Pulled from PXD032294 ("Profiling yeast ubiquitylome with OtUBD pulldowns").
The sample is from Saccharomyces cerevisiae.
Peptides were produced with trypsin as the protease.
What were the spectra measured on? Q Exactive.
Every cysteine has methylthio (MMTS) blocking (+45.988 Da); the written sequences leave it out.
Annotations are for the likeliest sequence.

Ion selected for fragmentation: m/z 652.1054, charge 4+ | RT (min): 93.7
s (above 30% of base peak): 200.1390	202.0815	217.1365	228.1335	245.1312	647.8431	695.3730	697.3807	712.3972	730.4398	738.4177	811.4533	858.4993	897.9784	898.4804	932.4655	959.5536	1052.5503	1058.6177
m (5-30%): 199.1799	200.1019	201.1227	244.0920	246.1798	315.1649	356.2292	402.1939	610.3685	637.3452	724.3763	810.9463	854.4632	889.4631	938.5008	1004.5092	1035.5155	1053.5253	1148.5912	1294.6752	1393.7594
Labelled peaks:
m/z 246.1798: y2+ +VK
m/z 610.3685: y5+ +HNL
m/z 738.4177: y6+ +Q
m/z 938.5008: y8+ +AE
m/z 1052.5503: y9+ +N
m/z 1294.6752: y10+ +K[Glutaryl]
m/z 647.8431: y10++
m/z 1393.7594: y11+ +V
m/z 697.3807: y11++
m/z 810.9463: y13++ +NI
m/z 854.4632: y14++ +S
m/z 897.9784: y15++ +S
m/z 1004.5092: y17++ +NV
m/z 356.2292: b3+ +VKQ
m/z 712.3972: b6+ +LEN
m/z 811.4533: b7+ +V
m/z 1035.5155: y9-NH3+
m/z 889.4631: y15-NH3++
m/z 695.3730: b6-NH3+
m/z 200.1390: int. NI-CO
m/z 202.0815: int. SN
m/z 228.1335: int. NI
m/z 244.0920: int. EN
m/z 315.1649: int. SNI
m/z 898.4804: y15++ M+1
Best hit: VKQLENVSSNIVK[Glutaryl]NAEQHNLVK (prob. 0.90)
Formula: C112H189N33O38
Bond coverage: 13 of 21
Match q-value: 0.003
Precursor neutral mass: 2604.392 Da
Order not fixed by the main ion series: V1-Q3, L4-E5, N10-I11, A15-E16, H18-L20, V21-K22